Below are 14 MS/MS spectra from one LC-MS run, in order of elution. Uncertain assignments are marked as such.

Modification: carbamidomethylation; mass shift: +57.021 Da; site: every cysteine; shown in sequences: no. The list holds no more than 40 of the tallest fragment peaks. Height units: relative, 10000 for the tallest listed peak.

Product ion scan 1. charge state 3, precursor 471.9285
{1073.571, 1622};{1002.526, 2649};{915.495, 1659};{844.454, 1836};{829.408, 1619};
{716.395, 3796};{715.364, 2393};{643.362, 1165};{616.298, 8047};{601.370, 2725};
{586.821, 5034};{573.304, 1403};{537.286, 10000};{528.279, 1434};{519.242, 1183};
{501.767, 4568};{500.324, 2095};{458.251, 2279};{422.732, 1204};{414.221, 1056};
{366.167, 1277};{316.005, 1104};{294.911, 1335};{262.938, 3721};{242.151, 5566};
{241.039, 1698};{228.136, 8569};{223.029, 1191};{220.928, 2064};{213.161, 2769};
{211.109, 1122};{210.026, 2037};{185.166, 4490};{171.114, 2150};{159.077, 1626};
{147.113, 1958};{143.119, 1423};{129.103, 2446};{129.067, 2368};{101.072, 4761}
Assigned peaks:
ion	m/z
y1	147.113
y5	500.324
y6	601.370
y7	716.395
y8	844.454
y8 2+	422.732
y9	915.495
y9 2+	458.251
y10	1002.526
y10 2+	501.767
y11	1073.571
y11 2+	537.286
y12 2+	586.821
y13 2+	643.362
b2	129.067
b3	242.151
y1-H2O	129.103
y8-NH3 2+	414.221
y11-H2O 2+	528.279
a2	101.072
VA-CO internal	143.119
AS internal	159.077
VA internal	171.114
LV-CO internal	185.166
LV internal	213.161
Assignment: GALVASAQDTGPAKK
Match confidence: secure
Lower-ranked matches: none in contention
Monoisotopic mass: 1412.7623 Da | Residues whose order the peaks leave open: G1-A2, G11-K14

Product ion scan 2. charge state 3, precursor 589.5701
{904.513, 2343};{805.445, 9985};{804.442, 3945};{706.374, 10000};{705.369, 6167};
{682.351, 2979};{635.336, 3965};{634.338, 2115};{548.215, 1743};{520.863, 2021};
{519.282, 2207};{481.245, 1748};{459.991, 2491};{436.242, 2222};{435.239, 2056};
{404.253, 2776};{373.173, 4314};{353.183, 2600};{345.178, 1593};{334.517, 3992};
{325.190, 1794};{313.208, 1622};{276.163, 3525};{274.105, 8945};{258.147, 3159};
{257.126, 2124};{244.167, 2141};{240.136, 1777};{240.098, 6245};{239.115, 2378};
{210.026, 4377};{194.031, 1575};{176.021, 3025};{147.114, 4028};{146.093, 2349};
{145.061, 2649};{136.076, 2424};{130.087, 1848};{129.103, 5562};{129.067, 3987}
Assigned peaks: none made
Assignment: no peptide assigned

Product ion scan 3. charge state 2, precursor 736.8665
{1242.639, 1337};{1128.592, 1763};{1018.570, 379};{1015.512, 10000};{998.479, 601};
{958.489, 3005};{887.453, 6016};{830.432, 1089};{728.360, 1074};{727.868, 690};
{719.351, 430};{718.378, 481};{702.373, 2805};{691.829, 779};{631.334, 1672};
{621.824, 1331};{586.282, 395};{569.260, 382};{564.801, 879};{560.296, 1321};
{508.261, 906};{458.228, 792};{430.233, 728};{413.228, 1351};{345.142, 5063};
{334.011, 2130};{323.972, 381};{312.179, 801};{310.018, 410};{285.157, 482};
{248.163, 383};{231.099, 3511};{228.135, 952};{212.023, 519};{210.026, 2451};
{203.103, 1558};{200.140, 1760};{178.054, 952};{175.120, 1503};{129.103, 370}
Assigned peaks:
ion	m/z
y1	175.120
y2	312.179
y3	413.228
y4	560.296
y5	631.334
y6	702.373
y7	830.432
y8	887.453
y9	958.489
y10	1015.512
y10 2+	508.261
y11	1128.592
y11 2+	564.801
y12	1242.639
y12 2+	621.824
b2	231.099
b3	345.142
b4	458.228
b6	586.282
y10-NH3	998.479
b6-NH3	569.260
a2	203.103
a4	430.233
precursor-H2O 2+	727.868
precursor-NH3 2+	728.360
NL-CO internal	200.140
NL internal	228.135
NLG internal	285.157
Assignment: TENLGAGQAAFTHR
Match confidence: secure
Lower-ranked matches: none in contention
Monoisotopic mass: 1471.7168 Da | Residues whose order the peaks leave open: T1-E2

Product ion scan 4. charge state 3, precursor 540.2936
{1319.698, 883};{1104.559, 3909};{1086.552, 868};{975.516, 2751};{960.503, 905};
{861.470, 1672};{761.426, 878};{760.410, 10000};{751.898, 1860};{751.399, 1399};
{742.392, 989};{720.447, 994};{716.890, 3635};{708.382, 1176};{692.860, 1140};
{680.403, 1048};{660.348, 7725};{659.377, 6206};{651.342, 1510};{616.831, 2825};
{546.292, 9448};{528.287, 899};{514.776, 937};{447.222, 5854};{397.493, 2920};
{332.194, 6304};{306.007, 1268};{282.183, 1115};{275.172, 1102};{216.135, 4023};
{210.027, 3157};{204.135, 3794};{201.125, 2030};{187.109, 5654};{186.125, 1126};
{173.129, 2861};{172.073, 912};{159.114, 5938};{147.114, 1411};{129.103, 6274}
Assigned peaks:
ion	m/z
y1	147.114
y2	204.135
y3	275.172
y4	332.194
y5	447.222
y6	546.292
y7	659.377
y9	861.470
y10	975.516
y11	1104.559
y12 2+	616.831
y13	1319.698
y13 2+	660.348
y14 2+	716.890
b2	187.109
b9	960.503
b14 2+	708.382
y1-H2O	129.103
y2-H2O	186.125
y11-H2O	1086.552
y13-H2O 2+	651.342
y15-H2O 2+	751.399
y15-NH3 2+	751.898
b3-H2O	282.183
a2	159.114
SI-CO internal	173.129
SI internal	201.125
SK internal	216.135
Assignment: VSISKENTTIVDGAGK
Match confidence: secure
Lower-ranked matches: none in contention
Monoisotopic mass: 1617.8574 Da | Residues whose order the peaks leave open: V1-S2

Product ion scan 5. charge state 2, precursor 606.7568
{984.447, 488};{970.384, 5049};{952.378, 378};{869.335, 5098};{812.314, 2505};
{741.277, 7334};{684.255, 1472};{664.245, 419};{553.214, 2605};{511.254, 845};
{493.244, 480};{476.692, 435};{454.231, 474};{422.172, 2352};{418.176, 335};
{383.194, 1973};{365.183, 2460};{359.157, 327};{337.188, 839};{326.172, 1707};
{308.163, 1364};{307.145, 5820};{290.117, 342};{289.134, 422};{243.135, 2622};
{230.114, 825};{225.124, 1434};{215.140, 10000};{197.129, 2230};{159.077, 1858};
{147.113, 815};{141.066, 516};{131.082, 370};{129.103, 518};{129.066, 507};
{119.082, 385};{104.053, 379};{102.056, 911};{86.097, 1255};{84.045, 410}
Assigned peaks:
ion	m/z
y1	147.113
y2	307.145
y3	422.172
y4	553.214
y5	684.255
y6	741.277
y7	812.314
y8	869.335
y9	970.384
b2	243.135
y1-H2O	129.103
y2-H2O	289.134
y2-NH3	290.117
y9-H2O	952.378
y9-H2O 2+	476.692
b2-H2O	225.124
b3-H2O	326.172
b4-H2O	383.194
b5-H2O	454.231
b6-H2O	511.254
a1	102.056
a2	215.140
GA internal	129.066
TG-CO internal	131.082
TG-H2O internal	141.066
TG internal	159.077
TGA internal	230.114
E-H2O immonium	84.045
L/I immonium	86.097
M immonium	104.053
Assignment: ELTGAGMMDCK
Match confidence: secure
Lower-ranked matches: none in contention
Monoisotopic mass: 1211.4985 Da | Residues whose order the peaks leave open: E1-L2

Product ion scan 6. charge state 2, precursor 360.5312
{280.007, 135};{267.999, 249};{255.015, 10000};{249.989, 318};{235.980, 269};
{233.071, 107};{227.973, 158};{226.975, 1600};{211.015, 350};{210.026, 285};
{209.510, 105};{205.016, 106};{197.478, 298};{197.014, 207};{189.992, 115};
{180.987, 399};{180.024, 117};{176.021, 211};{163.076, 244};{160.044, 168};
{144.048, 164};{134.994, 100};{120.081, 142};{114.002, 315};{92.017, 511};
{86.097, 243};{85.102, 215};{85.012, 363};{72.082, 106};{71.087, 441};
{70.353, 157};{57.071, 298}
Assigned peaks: none made
Assignment: not identified

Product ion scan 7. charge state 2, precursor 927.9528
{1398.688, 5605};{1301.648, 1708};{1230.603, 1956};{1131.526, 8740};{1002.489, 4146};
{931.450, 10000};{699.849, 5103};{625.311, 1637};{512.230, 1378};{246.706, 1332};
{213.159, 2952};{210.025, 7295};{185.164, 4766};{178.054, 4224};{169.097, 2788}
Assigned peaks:
ion	m/z
y7	931.450
y8	1002.489
y9	1131.526
y10	1230.603
y11	1301.648
y12	1398.688
y12 2+	699.849
b2	213.159
b6	625.311
a2	185.164
PA internal	169.097
Assignment: VLEDPAVEAPEYVHMR
Match confidence: probable
Lower-ranked matches: none in contention
Monoisotopic mass: 1853.8982 Da | Residues whose order the peaks leave open: V1-L2, E3-D4, P10-R16

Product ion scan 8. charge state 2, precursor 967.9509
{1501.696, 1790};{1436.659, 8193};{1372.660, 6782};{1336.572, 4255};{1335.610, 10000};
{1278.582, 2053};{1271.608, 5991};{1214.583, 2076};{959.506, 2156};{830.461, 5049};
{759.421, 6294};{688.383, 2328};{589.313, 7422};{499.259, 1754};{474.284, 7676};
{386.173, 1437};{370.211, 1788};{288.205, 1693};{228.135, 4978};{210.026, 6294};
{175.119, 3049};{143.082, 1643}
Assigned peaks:
ion	m/z
y1	175.119
y2	288.205
y3	474.284
y4	589.313
y5	688.383
y6	759.421
y7	830.461
y8	959.506
y11	1278.582
y12	1335.610
y13	1436.659
b2	143.082
b4	370.211
b5	499.259
y11-CH4SO	1214.583
y12-CH4SO	1271.608
y13-CH4SO	1372.660
y14-CH4SO	1501.696
LN internal	228.135
Assignment: AALNETGGDM(ox)EAAVDWLR
Match confidence: secure
Lower-ranked matches: none in contention
Monoisotopic mass: 1933.8840 Da | Residues whose order the peaks leave open: L3-N4, G8-M10

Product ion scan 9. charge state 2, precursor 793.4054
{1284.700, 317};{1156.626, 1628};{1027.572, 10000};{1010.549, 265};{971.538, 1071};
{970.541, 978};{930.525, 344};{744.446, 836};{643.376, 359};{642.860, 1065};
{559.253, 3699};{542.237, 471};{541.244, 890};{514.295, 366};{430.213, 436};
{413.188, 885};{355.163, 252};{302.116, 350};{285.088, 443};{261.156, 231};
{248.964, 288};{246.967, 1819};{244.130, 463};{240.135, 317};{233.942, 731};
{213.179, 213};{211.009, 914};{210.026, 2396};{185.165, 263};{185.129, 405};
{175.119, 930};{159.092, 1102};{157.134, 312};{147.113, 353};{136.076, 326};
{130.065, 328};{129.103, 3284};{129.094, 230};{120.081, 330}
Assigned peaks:
ion	m/z
y1	175.119
y5	643.376
y6	744.446
y7	930.525
y8	1027.572
y8 2+	514.295
y9	1156.626
y10	1284.700
y10 2+	642.860
b2	302.116
b3	430.213
b4	559.253
y8-NH3	1010.549
b3-NH3	413.188
b4-H2O	541.244
b4-NH3	542.237
DK internal	244.130
W immonium	159.092
Assignment: WDKEPWTNLQLR
Match confidence: probable
Lower-ranked matches: none in contention
Monoisotopic mass: 1584.8049 Da | Residues whose order the peaks leave open: W1-D2, N8-L11

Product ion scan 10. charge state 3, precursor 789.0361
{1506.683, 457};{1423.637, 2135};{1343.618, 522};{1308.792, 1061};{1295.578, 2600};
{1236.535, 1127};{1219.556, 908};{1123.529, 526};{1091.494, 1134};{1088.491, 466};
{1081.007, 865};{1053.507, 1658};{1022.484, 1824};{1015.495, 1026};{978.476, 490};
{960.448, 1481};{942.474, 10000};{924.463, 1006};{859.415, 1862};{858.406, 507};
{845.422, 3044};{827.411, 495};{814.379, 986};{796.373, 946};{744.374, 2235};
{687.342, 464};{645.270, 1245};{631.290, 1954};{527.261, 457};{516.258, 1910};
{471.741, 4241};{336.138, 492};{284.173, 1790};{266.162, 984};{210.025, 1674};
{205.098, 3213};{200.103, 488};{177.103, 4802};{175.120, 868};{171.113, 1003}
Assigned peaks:
ion	m/z
y2	284.173
y4	516.258
y5	631.290
y6	744.374
y7	845.422
y8	942.474
y8 2+	471.741
y12	1343.618
y13	1506.683
y18 2+	1015.495
y19 2+	1081.007
b2	205.098
b3	336.138
b8	859.415
b9	1022.484
b10	1123.529
b12	1295.578
b13	1423.637
y2-H2O	266.162
y7-H2O	827.411
y8-H2O	924.463
y9-NH3	1053.507
y9-NH3 2+	527.261
a2	177.103
Assignment: GFMTTIHAYTGDQPTLDTMHK
Match confidence: secure
Lower-ranked matches: none in contention
Monoisotopic mass: 2364.0879 Da | Residues whose order the peaks leave open: G1-F2, T4-A8, G11-D12, T18-M19, H20-K21

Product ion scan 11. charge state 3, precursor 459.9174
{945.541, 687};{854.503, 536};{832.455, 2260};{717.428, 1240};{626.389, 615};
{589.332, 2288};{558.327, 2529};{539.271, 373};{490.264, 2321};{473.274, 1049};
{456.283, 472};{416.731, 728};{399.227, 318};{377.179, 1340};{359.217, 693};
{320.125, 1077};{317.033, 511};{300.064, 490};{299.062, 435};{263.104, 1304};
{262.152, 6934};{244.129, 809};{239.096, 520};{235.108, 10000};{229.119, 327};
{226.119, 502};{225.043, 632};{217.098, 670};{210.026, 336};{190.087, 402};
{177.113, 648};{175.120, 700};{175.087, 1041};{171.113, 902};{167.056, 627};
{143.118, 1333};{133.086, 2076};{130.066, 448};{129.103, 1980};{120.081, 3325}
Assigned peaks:
ion	m/z
y1	175.120
y2	262.152
y3	377.179
y4	490.264
y5	589.332
y6	717.428
y6 2+	359.217
y7	832.455
y7 2+	416.731
y8	945.541
y8 2+	473.274
y10 2+	558.327
b2	263.104
b3	320.125
a2	235.108
GL-CO internal	143.118
GL internal	171.113
ID internal	229.119
DK internal	244.129
GLID internal	399.227
IDKV internal	456.283
F immonium	120.081
Assignment: DFGLIDKVIDSR
Match confidence: secure
Lower-ranked matches: none in contention
Monoisotopic mass: 1376.7300 Da | Residues whose order the peaks leave open: D1-F2

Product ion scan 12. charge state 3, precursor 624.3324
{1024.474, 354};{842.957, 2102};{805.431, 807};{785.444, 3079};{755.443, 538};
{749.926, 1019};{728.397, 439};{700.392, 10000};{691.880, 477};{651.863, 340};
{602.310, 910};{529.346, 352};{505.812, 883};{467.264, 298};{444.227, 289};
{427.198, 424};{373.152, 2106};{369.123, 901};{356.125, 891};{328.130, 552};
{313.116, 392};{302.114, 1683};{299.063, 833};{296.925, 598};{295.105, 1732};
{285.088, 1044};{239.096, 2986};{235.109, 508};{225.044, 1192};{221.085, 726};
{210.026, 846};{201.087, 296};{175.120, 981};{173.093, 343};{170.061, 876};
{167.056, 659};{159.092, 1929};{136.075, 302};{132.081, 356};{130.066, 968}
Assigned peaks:
ion	m/z
y1	175.120
y5	529.346
y7	755.443
y9 2+	505.812
y11 2+	651.863
y12 2+	700.392
y13 2+	749.926
y14 2+	785.444
y15 2+	842.957
b2	302.114
b3	373.152
y12-NH3 2+	691.880
EA-CO internal	173.093
EA internal	201.087
Y immonium	136.075
W immonium	159.092
Assignment: WDAVPYEVRPEAGLLR
Match confidence: secure
Lower-ranked matches: none in contention
Monoisotopic mass: 1869.9737 Da | Residues whose order the peaks leave open: Y6-E7, V8-R9, P10-E11, A12-L15

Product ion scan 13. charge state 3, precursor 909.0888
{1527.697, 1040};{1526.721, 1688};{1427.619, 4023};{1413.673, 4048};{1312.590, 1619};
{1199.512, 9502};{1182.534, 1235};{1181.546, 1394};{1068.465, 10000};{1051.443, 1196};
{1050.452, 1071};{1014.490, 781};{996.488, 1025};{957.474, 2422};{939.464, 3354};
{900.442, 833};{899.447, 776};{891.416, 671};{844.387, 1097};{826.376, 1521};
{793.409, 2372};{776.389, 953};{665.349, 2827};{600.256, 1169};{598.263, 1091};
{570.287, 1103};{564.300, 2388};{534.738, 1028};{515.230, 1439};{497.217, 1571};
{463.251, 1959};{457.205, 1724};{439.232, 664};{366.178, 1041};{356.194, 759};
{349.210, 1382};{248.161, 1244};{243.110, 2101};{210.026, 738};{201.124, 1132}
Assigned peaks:
ion	m/z
y2	248.161
y3	349.210
y4	463.251
y5	564.300
y6	665.349
y7	793.409
y9	1068.465
y9 2+	534.738
y10	1199.512
y10 2+	600.256
y11	1312.590
y12	1427.619
b6	515.230
b9	844.387
b10	957.474
b11	1014.490
b15	1413.673
y8-NH3	891.416
y9-H2O	1050.452
y9-NH3	1051.443
b5-H2O	366.178
b6-H2O	497.217
b7-H2O	598.263
b9-H2O	826.376
b10-H2O	939.464
b11-H2O	996.488
GGQ internal	243.110
LGGQ internal	356.194
Assignment: GTGPAMTDLLGGQVDIMCDQTTNTTK
Match confidence: secure
Lower-ranked matches: none in contention
Monoisotopic mass: 2724.2405 Da | Residues whose order the peaks leave open: G1-M6, T7-L9, G12-V14, C18-D19, T25-K26

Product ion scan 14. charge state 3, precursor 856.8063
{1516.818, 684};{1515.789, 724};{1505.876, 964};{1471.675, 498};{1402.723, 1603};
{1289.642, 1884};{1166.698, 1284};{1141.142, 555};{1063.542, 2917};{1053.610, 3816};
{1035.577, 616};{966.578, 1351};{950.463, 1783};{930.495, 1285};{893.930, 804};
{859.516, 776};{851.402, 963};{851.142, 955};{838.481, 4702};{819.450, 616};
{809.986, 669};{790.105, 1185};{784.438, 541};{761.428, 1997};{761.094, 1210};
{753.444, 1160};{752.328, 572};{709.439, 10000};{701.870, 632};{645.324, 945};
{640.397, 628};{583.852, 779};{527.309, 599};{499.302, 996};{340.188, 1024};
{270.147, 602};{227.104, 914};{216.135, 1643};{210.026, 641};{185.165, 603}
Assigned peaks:
ion	m/z
y5	499.302
y7	709.439
y8	838.481
y9	966.578
y10	1053.610
y10 2+	527.309
y11	1166.698
y11 2+	583.852
y12 2+	640.397
y14	1505.876
y14 2+	753.444
y15 2+	809.986
y16 2+	859.516
y21 2+	1141.142
y21 3+	761.094
y22 3+	790.105
b7	752.328
b8	851.402
b9	950.463
b10	1063.542
b12	1289.642
b12 2+	645.324
b13	1402.723
b13 2+	701.870
b17 2+	930.495
b19 2+	1035.577
b3-H2O	270.147
precursor-NH3 3+	851.142
SK internal	216.135
PE internal	227.104
LPE internal	340.188
y21 3+ iso1	761.428
Assignment: LSSPDDHVVLPEIISKEPLGPAVR
Match confidence: secure
Lower-ranked matches: none in contention
Monoisotopic mass: 2567.3959 Da | Residues whose order the peaks leave open: L1-S2, P4-H7, P11-E12, P18-L19, G20-R24

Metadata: Cleavage enzyme: trypsin. Measured on Q Exactive.